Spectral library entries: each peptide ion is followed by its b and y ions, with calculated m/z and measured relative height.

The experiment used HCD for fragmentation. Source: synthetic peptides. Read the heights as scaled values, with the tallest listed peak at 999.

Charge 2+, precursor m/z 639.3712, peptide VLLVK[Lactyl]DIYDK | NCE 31
<peaks>
147.113   426 = y1+
213.160   999 = b2+
313.218   13 = b5++
326.244   257 = b3+
425.203   152 = y3+
425.312   21 = b4+
476.753   78 = y7++
533.295   157 = y8++
538.287   144 = y4+
589.837   29 = y9++
625.428   1 = b5+
653.314   311 = y5+
740.455   8 = b6+
853.430   455 = y6+
853.539   6 = b7+
952.499   422 = y7+
1065.583   596 = y8+
1178.667   66 = y9+
</peaks>

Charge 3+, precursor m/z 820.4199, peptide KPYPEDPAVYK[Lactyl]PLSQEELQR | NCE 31
<peaks>
175.119   199 = y1+
195.113   2 = b3++
226.155   19 = b2+
303.178   44 = y2+
389.218   81 = b3+
414.200   63 = b7++
416.262   44 = y3+
499.253   25 = b9++
545.304   46 = y4+
550.291   263 = y9++
580.785   15 = b10++
615.314   19 = b5+
650.349   63 = y10++
674.347   65 = y5+
680.843   76 = b11++
729.369   3 = b12++
730.341   85 = b6+
802.405   355 = y6+
827.393   22 = b7+
889.437   201 = y7+
898.430   121 = b8+
997.499   162 = b9+
1002.521   74 = y8+
1099.574   999 = y9+
1160.562   141 = b10+
1299.690   35 = y10+
1360.678   184 = b11+
1561.822   4 = y12+
1570.815   4 = b13+
1729.912   3 = y14+
</peaks>

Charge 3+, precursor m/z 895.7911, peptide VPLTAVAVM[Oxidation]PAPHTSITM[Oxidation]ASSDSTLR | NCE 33
<peaks>
175.119   568 = y1+
197.128   999 = b2+
288.203   99 = y2+
310.213   197 = b3+
411.260   314 = b4+
476.283   476 = y4+
482.297   589 = b5+
581.366   196 = b6+
652.403   323 = b7+
678.342   108 = y6+
751.471   144 = b8+
765.374   287 = y7+
810.388   614 = y15++
836.411   213 = y8+
894.433   742 = y17++
967.951   165 = y18++
983.446   116 = y9+
1017.485   193 = y19++
1053.004   508 = y20++
1084.494   395 = y10+
1102.538   307 = y21++
1138.057   169 = y22++
1188.580   197 = y23++
1197.578   402 = y11+
1284.610   301 = y12+
1385.658   252 = y13+
1619.769   537 = y15+
1787.859   228 = y17+
</peaks>